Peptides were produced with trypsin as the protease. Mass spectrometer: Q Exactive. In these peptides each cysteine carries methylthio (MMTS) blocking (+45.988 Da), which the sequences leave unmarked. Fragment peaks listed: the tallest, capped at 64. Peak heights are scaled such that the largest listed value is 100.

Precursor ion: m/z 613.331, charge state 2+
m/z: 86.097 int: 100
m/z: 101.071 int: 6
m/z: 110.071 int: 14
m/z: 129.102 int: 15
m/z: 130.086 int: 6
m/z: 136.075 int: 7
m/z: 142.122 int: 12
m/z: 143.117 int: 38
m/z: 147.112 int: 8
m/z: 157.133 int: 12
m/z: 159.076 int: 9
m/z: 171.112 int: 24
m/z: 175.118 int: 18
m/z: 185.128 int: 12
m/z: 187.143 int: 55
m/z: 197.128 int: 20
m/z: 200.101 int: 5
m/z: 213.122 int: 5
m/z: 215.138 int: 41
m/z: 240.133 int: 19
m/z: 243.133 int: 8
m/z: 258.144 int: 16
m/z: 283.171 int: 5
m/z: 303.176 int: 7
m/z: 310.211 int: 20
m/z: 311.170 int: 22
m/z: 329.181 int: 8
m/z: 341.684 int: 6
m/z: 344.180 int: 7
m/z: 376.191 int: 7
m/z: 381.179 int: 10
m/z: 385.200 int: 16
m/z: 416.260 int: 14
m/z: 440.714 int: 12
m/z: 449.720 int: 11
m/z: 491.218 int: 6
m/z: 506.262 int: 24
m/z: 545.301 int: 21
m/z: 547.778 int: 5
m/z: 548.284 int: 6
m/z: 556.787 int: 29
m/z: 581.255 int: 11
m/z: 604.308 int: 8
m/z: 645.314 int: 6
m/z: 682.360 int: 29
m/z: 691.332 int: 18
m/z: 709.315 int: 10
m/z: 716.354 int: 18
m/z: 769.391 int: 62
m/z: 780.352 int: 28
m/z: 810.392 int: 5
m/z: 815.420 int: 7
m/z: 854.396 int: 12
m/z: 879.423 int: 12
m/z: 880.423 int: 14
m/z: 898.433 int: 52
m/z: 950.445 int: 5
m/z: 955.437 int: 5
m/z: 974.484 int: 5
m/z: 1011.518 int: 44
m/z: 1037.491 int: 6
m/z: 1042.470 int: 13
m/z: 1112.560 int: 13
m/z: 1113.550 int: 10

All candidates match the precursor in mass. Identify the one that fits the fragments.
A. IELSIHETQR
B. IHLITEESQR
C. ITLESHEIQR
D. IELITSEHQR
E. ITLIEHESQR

The answer is C.

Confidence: 99%
Fragment annotation: 86.097 = immonium L/I, 101.071 = immonium Q, 110.071 = immonium H, 175.118 = y1, 187.143 = a2, 197.128 = b2-H2O, 215.138 = b2, 243.133 = int(LE), 303.176 = y2, 310.211 = b3-H2O, 341.684 = y5++, 344.180 = int(TLE), 376.191 = y6-H2O++, 385.200 = y6++, 416.260 = y3, 440.714 = y7-H2O++, 449.720 = y7++, 506.262 = y8++, 545.301 = y4, 547.778 = y9-H2O++, 548.284 = y9-H2O++ M+1, 556.787 = y9++, 682.360 = y5, 769.391 = y6, 810.392 = b7, 880.423 = y7-H2O, 898.433 = y7, 1011.518 = y8, 1112.560 = y9